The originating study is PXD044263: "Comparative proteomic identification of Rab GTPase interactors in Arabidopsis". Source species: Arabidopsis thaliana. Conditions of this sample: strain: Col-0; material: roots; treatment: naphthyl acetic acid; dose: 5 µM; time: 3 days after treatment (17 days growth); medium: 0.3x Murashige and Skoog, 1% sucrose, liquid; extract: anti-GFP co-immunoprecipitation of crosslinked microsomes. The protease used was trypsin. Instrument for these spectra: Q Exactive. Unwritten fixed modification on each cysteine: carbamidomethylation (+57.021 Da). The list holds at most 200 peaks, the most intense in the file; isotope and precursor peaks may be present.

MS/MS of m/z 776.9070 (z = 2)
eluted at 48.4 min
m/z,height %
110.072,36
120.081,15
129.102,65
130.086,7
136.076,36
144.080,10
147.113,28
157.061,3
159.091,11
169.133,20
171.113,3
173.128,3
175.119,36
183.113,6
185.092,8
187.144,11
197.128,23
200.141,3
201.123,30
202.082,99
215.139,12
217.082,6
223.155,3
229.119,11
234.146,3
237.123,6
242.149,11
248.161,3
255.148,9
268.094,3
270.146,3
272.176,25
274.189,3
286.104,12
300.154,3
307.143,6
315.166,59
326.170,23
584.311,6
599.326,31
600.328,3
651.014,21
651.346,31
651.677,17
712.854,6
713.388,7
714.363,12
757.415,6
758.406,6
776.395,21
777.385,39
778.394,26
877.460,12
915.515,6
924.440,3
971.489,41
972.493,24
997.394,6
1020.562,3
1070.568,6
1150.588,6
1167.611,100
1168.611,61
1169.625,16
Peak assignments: 175.119 = y1, 599.326 = y5, 971.489 = y9, 1070.568 = y10, 1167.611 = y11, 584.311 = y11(2+), 202.082 = b2, 315.166 = b3, 1150.588 = y11-NH3, 169.133 = int. PV-CO, 173.128 = int. SI-CO, 183.113 = int. SI-H2O, 197.128 = int. PV, 201.123 = int. SI, 229.119 = int. ID, 110.072 = imm(H), 600.328 = y5 iso1, 972.493 = y9 iso1, 1168.611 = y11 iso1
Top candidate: SNLAPVGSIDSLHSR [very strong]
Calculated monoisotopic mass: 1551.8005 Da | Bond coverage: 7 of 14 | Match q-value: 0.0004 | Observed mass: 1551.799 Da